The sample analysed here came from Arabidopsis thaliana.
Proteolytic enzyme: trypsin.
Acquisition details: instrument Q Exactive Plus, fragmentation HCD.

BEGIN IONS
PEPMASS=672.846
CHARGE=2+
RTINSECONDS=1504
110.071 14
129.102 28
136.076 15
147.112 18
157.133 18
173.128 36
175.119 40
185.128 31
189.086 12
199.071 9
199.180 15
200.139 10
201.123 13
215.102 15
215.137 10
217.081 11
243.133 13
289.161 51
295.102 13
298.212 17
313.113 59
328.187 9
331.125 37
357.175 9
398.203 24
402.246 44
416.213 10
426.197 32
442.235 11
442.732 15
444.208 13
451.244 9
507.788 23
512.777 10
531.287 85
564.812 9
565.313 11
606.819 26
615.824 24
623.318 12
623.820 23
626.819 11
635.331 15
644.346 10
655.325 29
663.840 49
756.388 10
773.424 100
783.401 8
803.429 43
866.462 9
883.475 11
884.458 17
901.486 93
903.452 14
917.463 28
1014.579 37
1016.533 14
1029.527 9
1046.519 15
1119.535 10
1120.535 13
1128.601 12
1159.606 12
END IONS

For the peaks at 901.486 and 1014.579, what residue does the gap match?
The peaks are 113.093 apart, matching leucine or isoleucine (L/I) with residue mass 113.084.

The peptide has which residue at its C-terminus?
Arginine, i.e. R.

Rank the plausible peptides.
ESNLQK(+114.04)ELNR
Confidence: confident, 99%

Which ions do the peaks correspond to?
175.119 (y1 +R), 289.161 (y2 +N), 402.246 (y3 +L), 531.287 (y4 +E), 773.424 (y5 +K(+114.04)), 901.486 (y6 +Q), 451.244 (y6 2+), 1014.579 (y7 +L), 507.788 (y7 2+), 1128.601 (y8 +N), 564.812 (y8 2+), 217.081 (b2 +ES), 331.125 (b3 +N), 444.208 (b4 +L), 756.388 (y5-NH3), 883.475 (y6-H2O), 884.458 (y6-NH3), 442.235 (y6-H2O 2+), 442.732 (y6-NH3 2+), 199.071 (b2-H2O), 313.113 (b3-H2O), 426.197 (b4-H2O), 189.086 (a2), 416.213 (a4), 663.840 (precursor-H2O 2+), 215.137 (internal EL-CO), 243.133 (internal EL), 357.175 (internal ELN), 565.313 (y8 2+ iso1)

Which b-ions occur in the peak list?
b2, b3 and b4.